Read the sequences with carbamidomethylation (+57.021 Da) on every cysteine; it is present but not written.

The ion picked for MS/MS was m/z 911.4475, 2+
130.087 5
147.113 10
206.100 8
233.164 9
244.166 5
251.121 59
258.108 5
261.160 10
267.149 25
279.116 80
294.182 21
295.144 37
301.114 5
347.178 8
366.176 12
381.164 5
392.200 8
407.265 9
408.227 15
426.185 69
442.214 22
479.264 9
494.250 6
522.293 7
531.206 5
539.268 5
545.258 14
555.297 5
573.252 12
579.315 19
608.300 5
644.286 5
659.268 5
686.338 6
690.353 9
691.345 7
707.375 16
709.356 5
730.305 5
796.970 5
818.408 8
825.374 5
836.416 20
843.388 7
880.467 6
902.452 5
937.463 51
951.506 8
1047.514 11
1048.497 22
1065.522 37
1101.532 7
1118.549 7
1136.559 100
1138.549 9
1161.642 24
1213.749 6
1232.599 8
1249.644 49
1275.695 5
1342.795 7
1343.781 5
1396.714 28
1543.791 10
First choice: MFFFLAQTEQGDIFK
Match probability: 99%
Precursor error: -0.2 ppm; Matched intensity: 80%; Bond coverage: 13 of 14; Taxon: Homo sapiens; Precursor neutral mass: 1820.880 Da
What each peak is:
130.087: y1-NH3
147.113: y1
233.164: internal FL-CO
251.121: a2
258.108: internal EQ
261.160: internal FL
267.149: internal FF-CO
279.116: b2
294.182: y2
295.144: internal FF
301.114: internal QGD
407.265: y3
408.227: internal FFL
426.185: b3
442.214: internal FFF
479.264: internal FFLA
522.293: y4
545.258: a4
555.297: internal FFFL
573.252: b4
579.315: y5
686.338: b5
690.353: y6-NH3
707.375: y6
818.408: y7-H2O
836.416: y7
937.463: y8
1047.514: y9-H2O
1048.497: y9-NH3
1065.522: y9
1118.549: y10-H2O
1136.559: y10
1249.644: y11
1396.714: y12
1543.791: y13

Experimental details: Sample organism: Homo sapiens. Recorded for this sample: run type: fraction series; strain: Hep3B; material: cells; health: hepatocellular carcinoma; method: Q Exactive, data-dependent LC-MS/MS; fraction: fraction 20. Fragmentation type: HCD.